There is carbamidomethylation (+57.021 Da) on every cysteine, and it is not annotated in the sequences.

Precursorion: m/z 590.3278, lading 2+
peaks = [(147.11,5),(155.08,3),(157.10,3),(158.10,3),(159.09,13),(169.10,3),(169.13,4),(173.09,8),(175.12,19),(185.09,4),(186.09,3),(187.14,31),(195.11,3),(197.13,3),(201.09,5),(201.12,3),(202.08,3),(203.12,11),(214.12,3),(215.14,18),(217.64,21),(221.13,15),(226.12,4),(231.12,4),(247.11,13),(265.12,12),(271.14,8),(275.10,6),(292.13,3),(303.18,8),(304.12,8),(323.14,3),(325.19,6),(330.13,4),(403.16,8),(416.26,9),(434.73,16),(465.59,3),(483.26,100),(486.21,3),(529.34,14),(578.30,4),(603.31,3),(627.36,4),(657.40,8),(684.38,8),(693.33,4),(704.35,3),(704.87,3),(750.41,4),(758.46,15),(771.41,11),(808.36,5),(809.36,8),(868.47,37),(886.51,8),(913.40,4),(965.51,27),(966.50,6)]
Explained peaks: 175.12 y1 | 627.36 y5 | 684.38 y6 | 771.41 y7 | 868.47 y8 | 434.73 y8(2+) | 965.51 y9 | 483.26 y9(2+) | 215.14 b2 | 197.13 b2-H2O | 187.14 a2 | 155.08 int(GP) | 157.10 int(PS-CO) | 185.09 int(PS) | 195.11 int(PP) | 226.12 int(PQ)
Candidate: TLPPSGPQNLR, 99%
Elemental formula: C51H86N16O16 | Theoretical neutral mass: 1178.6408 Da | Precursor mass error: +0.2 ppm | Explained intensity: 50% | Bond coverage: 6 of 10 | Protein: Collagen alpha-1(XIV) chain (COL14A1, E1BA17) | Organism: Bos taurus | Neutral mass: 1178.641 Da

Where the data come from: The sample originates from Bos taurus. The sample: material: anterior pituitary; time: 21 weeks of age. Proteolysis: trypsin. Fragmentation: HCD; instrument: Q Exactive HF.